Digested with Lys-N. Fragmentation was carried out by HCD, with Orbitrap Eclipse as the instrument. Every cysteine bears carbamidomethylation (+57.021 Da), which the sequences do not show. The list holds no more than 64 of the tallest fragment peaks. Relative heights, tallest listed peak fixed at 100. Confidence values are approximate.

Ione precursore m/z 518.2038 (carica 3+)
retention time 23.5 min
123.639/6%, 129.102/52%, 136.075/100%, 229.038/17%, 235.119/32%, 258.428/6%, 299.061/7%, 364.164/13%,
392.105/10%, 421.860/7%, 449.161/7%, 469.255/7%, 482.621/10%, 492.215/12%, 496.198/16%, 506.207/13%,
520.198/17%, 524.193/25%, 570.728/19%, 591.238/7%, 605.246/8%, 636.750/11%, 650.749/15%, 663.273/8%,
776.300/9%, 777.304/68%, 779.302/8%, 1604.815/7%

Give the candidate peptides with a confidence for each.
KCCAAADPHECYA
Reliability: 99%

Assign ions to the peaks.
776.300 y6
449.161 b3
520.198 b4
591.238 b5
777.304 b7
506.207 b9^2
570.728 b10^2
650.749 b11^2
235.119 int. PH
392.105 int. CCA
524.193 int. PHEC
136.075 imm(Y)

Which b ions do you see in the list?
b3, b4, b5, b7, b9, b10 and b11.